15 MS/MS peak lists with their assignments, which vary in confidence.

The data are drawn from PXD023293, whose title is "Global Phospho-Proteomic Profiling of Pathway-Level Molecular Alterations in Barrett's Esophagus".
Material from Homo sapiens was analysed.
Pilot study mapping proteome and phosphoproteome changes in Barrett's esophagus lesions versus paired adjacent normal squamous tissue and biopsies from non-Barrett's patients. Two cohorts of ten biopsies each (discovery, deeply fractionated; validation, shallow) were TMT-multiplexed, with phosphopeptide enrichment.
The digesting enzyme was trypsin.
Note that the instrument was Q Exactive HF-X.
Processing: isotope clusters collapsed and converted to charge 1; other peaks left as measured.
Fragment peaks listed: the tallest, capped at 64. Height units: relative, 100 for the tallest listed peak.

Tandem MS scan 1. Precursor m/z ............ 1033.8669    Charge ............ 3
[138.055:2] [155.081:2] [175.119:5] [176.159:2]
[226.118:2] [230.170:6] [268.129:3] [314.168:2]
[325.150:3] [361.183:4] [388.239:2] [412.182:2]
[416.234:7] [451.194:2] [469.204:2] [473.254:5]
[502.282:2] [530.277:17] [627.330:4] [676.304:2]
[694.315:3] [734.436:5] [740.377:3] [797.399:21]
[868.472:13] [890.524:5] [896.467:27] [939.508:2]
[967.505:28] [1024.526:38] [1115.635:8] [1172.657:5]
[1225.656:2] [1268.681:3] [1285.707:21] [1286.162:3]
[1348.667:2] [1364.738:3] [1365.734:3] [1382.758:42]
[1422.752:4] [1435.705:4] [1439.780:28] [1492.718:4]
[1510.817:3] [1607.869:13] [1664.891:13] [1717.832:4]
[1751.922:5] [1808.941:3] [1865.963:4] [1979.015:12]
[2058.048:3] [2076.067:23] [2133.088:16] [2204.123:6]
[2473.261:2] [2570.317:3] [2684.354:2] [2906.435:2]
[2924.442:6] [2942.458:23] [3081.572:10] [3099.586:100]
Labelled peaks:
3099.586,p
1382.758,y11
1024.526,b10
967.505,b9
1439.780,y12
896.467,b8
2076.067,y20
1285.707,y10
797.399,b7
530.277,b4
2133.088,y21
1607.869,y14
1664.891,y15
868.472,a8
1979.015,y19
1115.635,y8
416.234,b2
2204.123,y22
230.170,intact tag
1751.922,y16
1172.657,y9
175.119,y1
473.254,b3
361.183,y3
627.330,b5
1492.718,b16
1435.705,b15
1865.963,y18
1717.832,b19
1422.752,y12-NH3
2058.048,y20-H2O
2570.317,y26
1365.734,y11-NH3
325.150,internal GGPP(ox)
268.129,internal GPP(ox)
740.377,b6
1808.941,y17
1510.817,y13
1268.681,y10-NH3
1364.738,y11-H2O
2473.261,y25
155.081,internal GP
502.282,a4
388.239,a2
469.204,internal P(ox)GP(ox)QG
2684.354,y28
1348.667,b14
412.182,internal P(ox)GP(ox)Q
226.118,internal AGP
939.508,a9
Call: (tmt)-GEGGPP(ox)GVAGPP(ox)GGSGPAGPP(ox)GP(ox)QGVK(tmt)GER - 0.75

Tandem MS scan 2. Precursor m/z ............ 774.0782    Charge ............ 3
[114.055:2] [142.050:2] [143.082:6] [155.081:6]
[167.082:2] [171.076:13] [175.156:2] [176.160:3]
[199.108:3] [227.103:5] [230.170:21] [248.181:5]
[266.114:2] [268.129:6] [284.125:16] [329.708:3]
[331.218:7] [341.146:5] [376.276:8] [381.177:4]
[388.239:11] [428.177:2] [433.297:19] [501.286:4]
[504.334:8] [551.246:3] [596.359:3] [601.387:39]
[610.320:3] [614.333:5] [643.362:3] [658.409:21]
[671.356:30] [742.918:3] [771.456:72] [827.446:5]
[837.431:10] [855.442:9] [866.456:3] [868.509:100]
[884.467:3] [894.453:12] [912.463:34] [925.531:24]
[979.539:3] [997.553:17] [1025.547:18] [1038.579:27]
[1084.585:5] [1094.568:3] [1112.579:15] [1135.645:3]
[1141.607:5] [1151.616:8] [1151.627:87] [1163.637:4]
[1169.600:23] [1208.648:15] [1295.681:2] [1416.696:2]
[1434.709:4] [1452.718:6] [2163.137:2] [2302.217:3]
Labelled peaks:
868.509,y7
1151.627,y10
771.456,y6
601.387,y4
912.463,b8
671.356,b5
1038.579,y9
925.531,y8
1169.600,b11
658.409,y5
230.170,intact tag
433.297,y2
1025.547,b9
997.553,a9
284.125,internal GP(ox)P(ox)
1112.579,b10
1208.648,y11
171.076,internal GP(ox)
894.453,b8-H2O
388.239,b2
837.431,b7-H2O
855.442,b7
376.276,y1
504.334,y3
331.218,b1
143.082,internal GP(ox)-CO
1452.718,b14
155.081,internal GP
268.129,internal P(ox)GP
1084.585,a10
827.446,a7
1141.607,a11
227.103,internal P(ox)P(ox)
614.333,b4
341.146,internal GP(ox)P(ox)G
381.177,internal P(ox)P(ox)GP
501.286,b3
1434.709,b14-H2O
1094.568,b10-H2O
884.467,a8
329.708,y5++
199.108,internal P(ox)P(ox)-CO
551.246,internal P(ox)P(ox)GPP(ox)G
643.362,a5
1295.681,y12
Call: (tmt)-TGP(ox)P(ox)GPSGISGP(ox)P(ox)GPP(ox)GPAGK(tmt) - 0.90

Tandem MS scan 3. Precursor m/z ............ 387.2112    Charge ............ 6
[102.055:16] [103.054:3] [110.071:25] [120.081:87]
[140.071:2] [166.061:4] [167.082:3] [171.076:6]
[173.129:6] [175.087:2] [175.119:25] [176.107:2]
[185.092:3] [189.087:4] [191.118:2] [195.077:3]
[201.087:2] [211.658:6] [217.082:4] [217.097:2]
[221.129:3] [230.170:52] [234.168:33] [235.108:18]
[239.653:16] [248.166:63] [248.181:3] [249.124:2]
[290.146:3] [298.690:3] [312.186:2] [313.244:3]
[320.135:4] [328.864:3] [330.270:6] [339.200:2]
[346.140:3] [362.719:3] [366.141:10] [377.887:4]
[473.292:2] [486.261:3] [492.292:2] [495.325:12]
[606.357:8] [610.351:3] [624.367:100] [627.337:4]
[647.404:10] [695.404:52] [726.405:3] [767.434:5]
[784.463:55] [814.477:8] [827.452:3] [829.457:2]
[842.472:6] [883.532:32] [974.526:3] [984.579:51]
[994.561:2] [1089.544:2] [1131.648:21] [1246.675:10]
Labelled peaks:
624.367,b3
120.081,immonium F
248.166,b2++
784.463,y4
230.170,intact tag
695.404,b4
984.579,y6
883.532,y5
110.071,immonium H
175.119,y1
1131.648,y7
102.055,immonium E
239.653,b2-NH3++
495.325,b2
1246.675,y8
647.404,y3
606.357,b3-H2O
814.477,a5
330.270,a1
842.472,b5
767.434,y4-NH3
217.082,internal TD
377.887,y7+++
189.087,internal TD-CO
486.261,b6++
221.129,internal FT-CO
610.351,internal HK(tmt)D
290.146,y2
328.864,y6+++
339.200,b4-H2O++
249.124,internal FT
473.292,internal K(tmt)D
201.087,internal EA
Call: (tmt)-KHEAFETDFTVHK(tmt)DR - 0.55; or K(tmt)HEAFETDFTVHK(tmt)DR - 0.40
The doubt is over which residue is modified.

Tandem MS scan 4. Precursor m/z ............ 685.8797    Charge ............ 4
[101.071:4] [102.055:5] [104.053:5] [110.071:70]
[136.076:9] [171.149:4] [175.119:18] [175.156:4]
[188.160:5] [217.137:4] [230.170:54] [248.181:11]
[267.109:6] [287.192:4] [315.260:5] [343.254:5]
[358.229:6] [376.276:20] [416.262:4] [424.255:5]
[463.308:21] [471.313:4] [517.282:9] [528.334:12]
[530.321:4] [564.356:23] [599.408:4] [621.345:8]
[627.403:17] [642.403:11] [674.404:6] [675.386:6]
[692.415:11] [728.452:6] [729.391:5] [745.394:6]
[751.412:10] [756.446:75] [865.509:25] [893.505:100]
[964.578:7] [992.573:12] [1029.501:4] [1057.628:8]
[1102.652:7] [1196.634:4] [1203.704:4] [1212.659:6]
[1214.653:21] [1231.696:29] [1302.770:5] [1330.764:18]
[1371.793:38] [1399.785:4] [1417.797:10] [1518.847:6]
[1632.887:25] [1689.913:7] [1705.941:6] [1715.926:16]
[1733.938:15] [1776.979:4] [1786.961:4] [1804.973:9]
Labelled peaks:
230.170,intact tag
1231.696,b7
1632.887,b11
564.356,y3
463.308,y2
376.276,y1
1330.764,b8
1715.926,b12-H2O
1733.938,b12
692.415,y4
1417.797,b9
751.412,b10-NH3++
1804.973,b13
517.282,b3
1102.652,b6
1705.941,a12
674.404,y4-H2O
745.394,b5
675.386,y4-NH3
1518.847,b10
1212.659,y18++
102.055,immonium E
104.053,immonium M
1302.770,a8
1203.704,a7
1776.979,a13
1786.961,b13-H2O
101.071,immonium Q
1399.785,b9-H2O
Call: (tmt)-SAELN(deam)K(tmt)EVSTNTAMIQTSK(tmt) - 0.98

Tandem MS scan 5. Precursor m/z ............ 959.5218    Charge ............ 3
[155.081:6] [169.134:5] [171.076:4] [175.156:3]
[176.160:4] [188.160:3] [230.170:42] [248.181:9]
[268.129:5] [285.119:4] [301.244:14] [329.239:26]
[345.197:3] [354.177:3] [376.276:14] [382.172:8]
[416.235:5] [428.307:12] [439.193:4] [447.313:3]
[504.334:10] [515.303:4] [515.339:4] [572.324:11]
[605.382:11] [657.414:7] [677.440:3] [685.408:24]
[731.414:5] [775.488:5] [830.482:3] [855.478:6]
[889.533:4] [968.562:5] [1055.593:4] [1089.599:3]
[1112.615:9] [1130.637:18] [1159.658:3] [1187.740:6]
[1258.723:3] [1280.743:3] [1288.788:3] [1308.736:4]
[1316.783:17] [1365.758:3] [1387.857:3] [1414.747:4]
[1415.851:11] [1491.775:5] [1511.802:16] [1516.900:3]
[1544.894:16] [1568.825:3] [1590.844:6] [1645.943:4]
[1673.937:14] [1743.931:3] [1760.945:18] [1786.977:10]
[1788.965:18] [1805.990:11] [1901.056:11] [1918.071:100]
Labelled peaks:
230.170,intact tag
685.408,b5
1130.637,y10
1511.802,y14
376.276,y1
605.382,y4
572.324,b4
504.334,y3
1112.615,b10
382.172,internal PP(ox)GN
657.414,a5
855.478,b7
968.562,b8
775.488,y6
416.235,b2
268.129,internal GPP(ox)
1414.747,y13
515.303,b3
1055.593,b9
285.119,internal P(ox)GN
889.533,y7
1308.736,b12
1365.758,b13
1568.825,y15
447.313,y2
1280.743,a12
Call: (tmt)-GEVGLP(ox)GLSGPVGPP(ox)GNP(ox)GANGLTGAK(tmt) - 0.75

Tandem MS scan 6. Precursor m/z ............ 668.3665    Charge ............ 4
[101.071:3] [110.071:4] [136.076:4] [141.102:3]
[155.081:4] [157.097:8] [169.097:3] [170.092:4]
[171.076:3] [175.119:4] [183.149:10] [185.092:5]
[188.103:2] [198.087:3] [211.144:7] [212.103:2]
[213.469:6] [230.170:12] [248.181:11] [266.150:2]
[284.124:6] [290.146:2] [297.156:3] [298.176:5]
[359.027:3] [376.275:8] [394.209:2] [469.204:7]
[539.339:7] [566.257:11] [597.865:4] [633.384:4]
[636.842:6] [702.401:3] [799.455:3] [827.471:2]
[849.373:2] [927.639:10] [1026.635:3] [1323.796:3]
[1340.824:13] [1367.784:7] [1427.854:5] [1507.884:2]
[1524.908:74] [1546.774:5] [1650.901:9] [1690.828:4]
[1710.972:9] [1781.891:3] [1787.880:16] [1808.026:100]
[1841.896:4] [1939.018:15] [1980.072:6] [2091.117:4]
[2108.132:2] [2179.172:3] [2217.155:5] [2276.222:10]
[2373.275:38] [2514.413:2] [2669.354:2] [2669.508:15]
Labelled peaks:
1808.026,y12
1524.908,y9
2373.275,y18
1340.824,y7
230.170,intact tag
566.257,internal PPAQGD
183.149,a2
2276.222,y17
927.639,y4
1710.972,y11
157.097,internal SP-CO
376.275,y1
469.204,internal PAQGD
211.144,b2
1980.072,y14
284.124,internal PGE
185.092,internal SP
1427.854,y8
298.176,b3
155.081,internal PG
2091.117,y15-NH3
297.156,internal PAQ
169.097,internal PA
2179.172,y16
141.102,internal PA-CO
1323.796,y7-NH3
101.071,immonium Q
2108.132,y15
827.471,y10++
394.209,internal PPAQ
1507.884,y9-NH3
266.150,internal PPA
Call: PLSPPAQGDPGEPSPC(cam)RPPK(tmt)K(tmt) - 0.98

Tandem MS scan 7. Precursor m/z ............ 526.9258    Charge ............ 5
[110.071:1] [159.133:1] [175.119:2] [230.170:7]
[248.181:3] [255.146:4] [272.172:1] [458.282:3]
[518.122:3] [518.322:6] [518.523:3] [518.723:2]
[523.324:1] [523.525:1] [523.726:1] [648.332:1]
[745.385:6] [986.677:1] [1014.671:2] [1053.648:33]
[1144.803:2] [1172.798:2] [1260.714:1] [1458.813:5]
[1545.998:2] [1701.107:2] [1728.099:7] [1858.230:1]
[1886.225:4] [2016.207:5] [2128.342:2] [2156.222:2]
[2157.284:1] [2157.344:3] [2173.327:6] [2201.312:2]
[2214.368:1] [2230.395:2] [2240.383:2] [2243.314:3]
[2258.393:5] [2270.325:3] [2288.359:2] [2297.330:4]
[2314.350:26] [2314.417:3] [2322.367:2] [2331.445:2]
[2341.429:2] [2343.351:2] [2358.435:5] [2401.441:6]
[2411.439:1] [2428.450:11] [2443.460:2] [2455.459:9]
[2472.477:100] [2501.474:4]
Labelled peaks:
230.170,intact tag
745.385,y7
2173.327,y14
2258.393,b13
1458.813,y12
1886.225,b9
255.146,y2-NH3
458.282,b2
2157.344,b12
175.119,y1
1172.798,b4
2341.429,b14-H2O
1144.803,a4
2230.395,a13
2240.383,b13-H2O
2288.359,y15
272.172,y2
1260.714,y10
1858.230,a9
523.324,p-H2O^5
523.525,p-NH3^5
648.332,y6
523.726,p-NH3^5 isotope
Call: (tmt)-IDK(tmt)K(tmt)PTSAK(tmt)PSSTTPR - 0.99

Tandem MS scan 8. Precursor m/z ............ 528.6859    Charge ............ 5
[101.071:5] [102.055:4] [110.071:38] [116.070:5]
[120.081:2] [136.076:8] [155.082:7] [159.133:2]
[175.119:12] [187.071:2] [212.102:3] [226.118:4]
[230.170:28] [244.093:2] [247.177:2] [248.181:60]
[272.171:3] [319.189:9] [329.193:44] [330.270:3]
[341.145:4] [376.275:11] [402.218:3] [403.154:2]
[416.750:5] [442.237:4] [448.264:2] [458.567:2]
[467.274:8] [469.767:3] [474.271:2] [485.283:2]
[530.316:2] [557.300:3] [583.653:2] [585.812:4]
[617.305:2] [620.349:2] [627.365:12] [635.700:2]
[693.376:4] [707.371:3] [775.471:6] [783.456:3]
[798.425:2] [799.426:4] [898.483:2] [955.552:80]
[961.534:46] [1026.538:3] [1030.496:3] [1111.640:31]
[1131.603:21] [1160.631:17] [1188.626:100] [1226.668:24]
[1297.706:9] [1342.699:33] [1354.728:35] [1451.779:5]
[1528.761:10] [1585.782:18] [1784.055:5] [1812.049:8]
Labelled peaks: no ion series assigned
Call: no peptide assigned

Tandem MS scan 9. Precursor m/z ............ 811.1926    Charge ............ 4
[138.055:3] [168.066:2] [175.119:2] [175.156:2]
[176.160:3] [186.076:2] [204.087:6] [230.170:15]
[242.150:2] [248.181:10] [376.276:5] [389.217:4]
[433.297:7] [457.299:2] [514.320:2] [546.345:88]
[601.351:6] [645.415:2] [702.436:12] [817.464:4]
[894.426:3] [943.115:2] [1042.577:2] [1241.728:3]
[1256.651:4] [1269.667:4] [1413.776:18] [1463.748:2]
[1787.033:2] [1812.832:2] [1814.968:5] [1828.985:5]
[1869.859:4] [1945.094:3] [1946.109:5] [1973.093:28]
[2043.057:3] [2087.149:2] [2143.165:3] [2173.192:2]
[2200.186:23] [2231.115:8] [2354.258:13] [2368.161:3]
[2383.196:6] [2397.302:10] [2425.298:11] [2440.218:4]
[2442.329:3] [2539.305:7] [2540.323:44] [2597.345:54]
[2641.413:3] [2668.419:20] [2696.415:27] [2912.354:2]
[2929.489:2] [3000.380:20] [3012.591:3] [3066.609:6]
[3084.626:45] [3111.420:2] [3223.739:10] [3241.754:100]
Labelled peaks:
3241.754,p
546.345,y3
2597.345,b22
2540.323,b21
2696.415,b23
2668.419,a23
1413.776,b11
230.170,intact tag
2354.258,b19
702.436,y5
2425.298,b20
2397.302,a20
433.297,y2
601.351,b5
376.276,y1
1828.985,y15
817.464,y6
2641.413,y21
1241.728,b9
645.415,y4
514.320,b4
457.299,b3
Call: (tmt)-GGLGSP(ox)GP(ox)K(tmt)GDK(tmt)GEP(ox)GGP(ox)GADGVP(ox)GK(tmt) - 0.40

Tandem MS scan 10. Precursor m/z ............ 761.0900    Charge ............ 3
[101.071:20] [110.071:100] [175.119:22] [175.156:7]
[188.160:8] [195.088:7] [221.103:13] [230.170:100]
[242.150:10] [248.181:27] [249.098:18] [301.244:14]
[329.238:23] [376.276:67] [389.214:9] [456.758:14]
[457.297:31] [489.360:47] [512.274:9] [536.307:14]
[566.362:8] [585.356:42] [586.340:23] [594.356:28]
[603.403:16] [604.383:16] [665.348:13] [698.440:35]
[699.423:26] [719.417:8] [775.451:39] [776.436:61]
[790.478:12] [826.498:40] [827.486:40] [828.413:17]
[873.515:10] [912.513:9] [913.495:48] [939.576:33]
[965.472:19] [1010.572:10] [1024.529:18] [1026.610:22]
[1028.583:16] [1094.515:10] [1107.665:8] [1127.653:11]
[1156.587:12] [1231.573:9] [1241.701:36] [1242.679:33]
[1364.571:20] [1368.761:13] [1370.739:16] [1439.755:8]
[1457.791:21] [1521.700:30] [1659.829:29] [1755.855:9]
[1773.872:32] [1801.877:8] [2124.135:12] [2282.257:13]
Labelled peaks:
110.071,immonium H
230.170,intact tag
376.276,y1
776.436,y5
913.495,y6
489.360,y2
585.356,b3
826.498,b5
698.440,b4
939.576,b6
457.297,b2
329.238,b1
1026.610,b7
101.071,immonium Q
1024.529,y7-NH3
604.383,y3
301.244,a1
1368.761,b10
1156.587,y8
242.150,internal QL
512.274,y7-H2O++
719.417,y4
1107.665,b8-H2O
195.088,internal HG
Call: (tmt)-VQQLQISVDQHGDN(deam)LK(tmt) - 0.98

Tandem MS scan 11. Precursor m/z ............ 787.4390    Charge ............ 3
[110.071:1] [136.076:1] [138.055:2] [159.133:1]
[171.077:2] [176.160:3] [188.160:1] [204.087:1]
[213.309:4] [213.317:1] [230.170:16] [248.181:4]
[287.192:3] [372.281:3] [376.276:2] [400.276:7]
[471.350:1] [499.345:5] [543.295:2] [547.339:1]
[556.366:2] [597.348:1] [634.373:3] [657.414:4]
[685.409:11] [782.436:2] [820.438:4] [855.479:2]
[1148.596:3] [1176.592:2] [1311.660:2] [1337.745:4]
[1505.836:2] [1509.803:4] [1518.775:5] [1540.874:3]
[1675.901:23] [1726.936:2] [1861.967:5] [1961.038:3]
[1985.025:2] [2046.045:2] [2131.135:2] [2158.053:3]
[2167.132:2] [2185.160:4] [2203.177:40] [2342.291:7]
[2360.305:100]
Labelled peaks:
2360.305,p
1675.901,y13
230.170,intact tag
685.409,b5
400.276,b2
499.345,b3
1861.967,y15
657.414,a5
820.438,y6
372.281,a2
1540.874,b12
1961.038,y16
634.373,y4
287.192,b1
1985.025,b17
556.366,b4
1726.936,b14
855.479,b7
376.276,y1
1505.836,y11
471.350,a3
547.339,y3
Call: (tmt)-GLVGEP(ox)GP(ox)AGSK(tmt)GESGNK(tmt) - 0.75

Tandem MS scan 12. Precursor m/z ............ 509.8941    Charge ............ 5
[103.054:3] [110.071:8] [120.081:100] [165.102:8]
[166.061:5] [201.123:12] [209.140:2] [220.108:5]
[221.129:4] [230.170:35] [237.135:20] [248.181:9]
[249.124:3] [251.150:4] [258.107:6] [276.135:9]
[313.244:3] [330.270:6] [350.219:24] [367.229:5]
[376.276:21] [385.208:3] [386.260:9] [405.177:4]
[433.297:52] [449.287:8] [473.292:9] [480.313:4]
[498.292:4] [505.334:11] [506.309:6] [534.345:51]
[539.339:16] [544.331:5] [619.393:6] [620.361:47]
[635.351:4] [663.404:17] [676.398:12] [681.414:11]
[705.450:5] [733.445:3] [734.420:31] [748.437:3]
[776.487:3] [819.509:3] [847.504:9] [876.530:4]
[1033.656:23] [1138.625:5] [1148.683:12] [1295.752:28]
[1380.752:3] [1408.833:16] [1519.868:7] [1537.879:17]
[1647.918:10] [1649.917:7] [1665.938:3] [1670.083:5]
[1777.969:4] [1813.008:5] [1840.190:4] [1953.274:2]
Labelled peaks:
120.081,immonium F
620.361,b3
230.170,intact tag
1295.752,y6
1033.656,y4
376.276,y1
1537.879,y8
1408.833,y7
539.339,y2
1148.683,y5
676.398,y3
505.334,b2
1647.918,y9-H2O
473.292,internal K(tmt)D
276.135,internal FQ
110.071,immonium H
1519.868,y8-H2O
258.107,internal QE
705.450,a4
367.229,b4++
1813.008,y10
405.177,internal FQE
1380.752,b9-NH3
1665.938,y9
733.445,b4
Call: FK(tmt)DIFQEIFDK(tmt)HYK(tmt) - 0.99

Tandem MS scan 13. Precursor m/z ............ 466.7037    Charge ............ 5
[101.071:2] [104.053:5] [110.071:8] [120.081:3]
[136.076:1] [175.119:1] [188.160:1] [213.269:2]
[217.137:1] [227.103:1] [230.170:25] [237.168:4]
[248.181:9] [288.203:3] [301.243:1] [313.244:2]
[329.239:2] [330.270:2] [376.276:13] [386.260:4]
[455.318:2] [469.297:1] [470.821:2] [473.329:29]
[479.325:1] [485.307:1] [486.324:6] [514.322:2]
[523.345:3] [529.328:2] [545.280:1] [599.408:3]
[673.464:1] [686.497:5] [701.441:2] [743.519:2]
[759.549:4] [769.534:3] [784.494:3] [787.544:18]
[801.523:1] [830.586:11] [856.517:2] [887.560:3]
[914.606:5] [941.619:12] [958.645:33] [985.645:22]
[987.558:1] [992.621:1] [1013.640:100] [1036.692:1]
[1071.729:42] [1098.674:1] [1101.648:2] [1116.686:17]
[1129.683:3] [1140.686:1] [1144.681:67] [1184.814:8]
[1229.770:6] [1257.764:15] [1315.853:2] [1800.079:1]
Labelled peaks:
1013.640,b5
1144.681,b6
1071.729,y5
958.645,y4
473.329,y2
230.170,intact tag
985.645,a5
787.544,b3
1116.686,a6
1257.764,b7
376.276,y1
941.619,y4-NH3
830.586,y3
1184.814,y6
1229.770,a7
486.324,internal QK(tmt)
104.053,immonium M
686.497,b2
237.168,y2++
759.549,a3
769.534,b3-H2O
599.408,internal IQK(tmt)
1315.853,y7
329.239,b1
101.071,immonium Q
455.318,y2-H2O
227.103,internal PE
301.243,a1
Call: (tmt)-VK(tmt)TPEMIIQK(tmt)PK(tmt) selected as M+1 - 0.99

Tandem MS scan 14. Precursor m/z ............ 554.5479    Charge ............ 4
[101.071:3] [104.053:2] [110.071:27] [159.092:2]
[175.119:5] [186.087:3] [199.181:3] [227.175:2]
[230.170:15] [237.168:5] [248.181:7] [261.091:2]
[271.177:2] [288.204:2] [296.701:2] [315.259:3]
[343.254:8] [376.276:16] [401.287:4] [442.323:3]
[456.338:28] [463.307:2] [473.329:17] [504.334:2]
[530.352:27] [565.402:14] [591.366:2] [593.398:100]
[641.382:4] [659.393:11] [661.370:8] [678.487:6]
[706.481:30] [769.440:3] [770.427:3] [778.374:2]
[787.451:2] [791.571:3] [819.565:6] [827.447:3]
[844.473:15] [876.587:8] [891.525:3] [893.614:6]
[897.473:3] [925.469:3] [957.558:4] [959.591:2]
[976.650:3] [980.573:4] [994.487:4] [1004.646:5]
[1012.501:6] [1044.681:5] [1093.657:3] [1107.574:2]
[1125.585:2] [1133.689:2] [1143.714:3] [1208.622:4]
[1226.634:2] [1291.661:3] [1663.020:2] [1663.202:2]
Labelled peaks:
110.071,immonium H
230.170,intact tag
661.370,y5
1012.501,b7
175.119,y1
994.487,b7-H2O
401.287,y3
1208.622,b9-H2O
925.469,b6
897.473,a6
271.177,y2-NH3
1125.585,b8
104.053,immonium M
1107.574,b8-H2O
288.204,y2
1226.634,b9
Call: NNK(tmt)DSHSLTTNIMEILR - 0.98

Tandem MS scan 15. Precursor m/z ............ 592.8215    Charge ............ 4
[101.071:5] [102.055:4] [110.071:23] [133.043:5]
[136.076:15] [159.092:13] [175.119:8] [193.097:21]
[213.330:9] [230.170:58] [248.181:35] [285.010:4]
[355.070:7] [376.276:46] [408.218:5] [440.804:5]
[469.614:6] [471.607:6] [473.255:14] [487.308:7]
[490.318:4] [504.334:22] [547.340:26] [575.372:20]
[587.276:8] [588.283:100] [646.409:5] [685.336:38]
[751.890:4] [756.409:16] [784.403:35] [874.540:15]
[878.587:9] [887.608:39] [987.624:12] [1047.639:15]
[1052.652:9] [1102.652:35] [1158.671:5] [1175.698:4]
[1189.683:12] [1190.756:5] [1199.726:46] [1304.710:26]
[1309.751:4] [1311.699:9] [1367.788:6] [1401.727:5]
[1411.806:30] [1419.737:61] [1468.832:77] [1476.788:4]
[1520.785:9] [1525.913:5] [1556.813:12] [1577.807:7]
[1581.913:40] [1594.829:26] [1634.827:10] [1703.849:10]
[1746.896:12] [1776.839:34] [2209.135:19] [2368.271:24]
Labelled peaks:
1419.737,b9
230.170,intact tag
376.276,y1
1102.652,b6
1304.710,b8
504.334,y2
575.372,y3
874.540,b4
987.624,b5
1189.683,b7
1634.827,b12
1703.849,b13-H2O
1520.785,b10
487.308,y2-NH3
1577.807,b11
1401.727,b9-H2O
646.409,y4
101.071,immonium Q
751.890,b10-H2O++
102.055,immonium E
Call: (tmt)-K(tmt)SAEIDSDDTGGSAAQK(tmt) selected as M+1 - 0.99